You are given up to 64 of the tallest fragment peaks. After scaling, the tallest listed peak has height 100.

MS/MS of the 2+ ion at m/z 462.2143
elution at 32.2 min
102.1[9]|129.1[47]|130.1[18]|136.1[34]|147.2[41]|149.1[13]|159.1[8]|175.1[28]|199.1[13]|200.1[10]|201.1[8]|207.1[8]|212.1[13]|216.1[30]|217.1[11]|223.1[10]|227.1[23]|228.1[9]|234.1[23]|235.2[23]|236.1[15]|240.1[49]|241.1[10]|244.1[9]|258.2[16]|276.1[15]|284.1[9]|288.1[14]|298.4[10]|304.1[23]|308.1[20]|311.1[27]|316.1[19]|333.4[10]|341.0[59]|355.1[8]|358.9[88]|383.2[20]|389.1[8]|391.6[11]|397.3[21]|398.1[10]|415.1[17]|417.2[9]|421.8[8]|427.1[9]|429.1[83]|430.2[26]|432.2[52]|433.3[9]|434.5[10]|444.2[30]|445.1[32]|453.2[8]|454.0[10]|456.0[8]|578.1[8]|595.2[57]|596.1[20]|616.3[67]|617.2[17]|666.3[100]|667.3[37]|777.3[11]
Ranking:
1. EQAYQER | almost certain
Mods: none; Chemical formula: C38H58N12O15; Theoretical neutral mass: 922.4145 Da; Precursor error: -0.4 ppm; Backbone bonds with an ion: 5 of 6; Protein: RNA helicase aquarius (Aqr, Q8CFQ3); Protein positions: 213-219; Organism: Mus musculus; Neutral mass: 922.414 Da; Residues the ladder does not order: E1-Q2
Assigned peaks:
- 666.3: y5
- 595.2: y4
- 432.2: y3
- 240.1: b2-H2O
- 667.3: y5 M+1
- 136.1: imm. Y
- 175.1: y1
- 311.1: b3-H2O
- 304.1: y2
- 596.1: y4 M+1
- 415.1: y3-NH3
- 258.2: b2
- 777.3: y6-NH3
- 298.4: y4++
- 102.1: a1
- 433.3: y3 M+1
- 453.2: p-H2O++
- 578.1: y4-NH3

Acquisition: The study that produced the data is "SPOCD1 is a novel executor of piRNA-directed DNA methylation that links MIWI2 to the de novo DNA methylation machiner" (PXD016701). The sample was sourced from Mus musculus. Sample details: material: foetal testis; time: embryonic day 16.5; genotype: Spocd1 HA-tagged (Spocd1HA/+); treatment: benzonase; extract: anti-HA immunoprecipitation. The proteins had been digested by trypsin. MS2 spectra: HCD, acquired on Orbitrap Fusion Lumos. Fragment m/z values are accurate only to about 0.5.